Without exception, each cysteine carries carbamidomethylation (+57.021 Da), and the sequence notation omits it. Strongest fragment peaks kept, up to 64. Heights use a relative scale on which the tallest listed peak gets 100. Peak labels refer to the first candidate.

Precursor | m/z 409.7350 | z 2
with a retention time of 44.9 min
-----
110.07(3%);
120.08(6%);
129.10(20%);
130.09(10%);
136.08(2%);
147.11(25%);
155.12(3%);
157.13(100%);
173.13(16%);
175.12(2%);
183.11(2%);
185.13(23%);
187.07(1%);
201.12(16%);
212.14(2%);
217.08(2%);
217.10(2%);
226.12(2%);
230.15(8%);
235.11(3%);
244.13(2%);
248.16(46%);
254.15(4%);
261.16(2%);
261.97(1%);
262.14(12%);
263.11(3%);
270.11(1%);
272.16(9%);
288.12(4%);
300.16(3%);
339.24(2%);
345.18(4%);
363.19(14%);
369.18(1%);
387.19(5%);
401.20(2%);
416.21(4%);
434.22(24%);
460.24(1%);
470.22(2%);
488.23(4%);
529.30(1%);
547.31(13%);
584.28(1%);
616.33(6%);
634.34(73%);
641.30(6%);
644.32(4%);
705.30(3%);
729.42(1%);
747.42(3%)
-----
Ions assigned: 157.13 a2+, 634.34 y6+, 248.16 y2+, 147.11 y1+, 434.22 y4+, 185.13 b2+, 129.10 y1-H2O+, 173.13 int. LS-CO, 201.12 int. LS, 363.19 y3+, 547.31 y5+, 130.09 y1-NH3+, 272.16 b3+, 230.15 y2-H2O+, 616.33 y6-H2O+, 387.19 int. SLAD, 254.15 b3-H2O+, 416.21 y4-H2O+, 288.12 int. ADT, 345.18 y3-H2O+, 747.42 y7+, 300.16 int. LAD, 217.08 int. DT, 401.20 int. LADT, 183.11 int. LS-H2O, 270.11 int. ADT-H2O, 729.42 y7-H2O+, 529.30 y5-H2O+, 187.07 int. AD
Suggested sequence: ALSLADTK - 0.99
Mods: none; Calculated mass: 817.4545 Da; Cleavages seen: 7 of 7; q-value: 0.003; Protein: Amino acid-binding protein (GQ588_11135, A0A857DL44); Observed mass: 817.455 Da

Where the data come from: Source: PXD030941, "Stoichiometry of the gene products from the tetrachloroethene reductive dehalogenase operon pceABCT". organism=Dehalobacter restrictus. Enzymatic digestion was performed using trypsin. Instrument and fragmentation method: Orbitrap Exploris 480, HCD.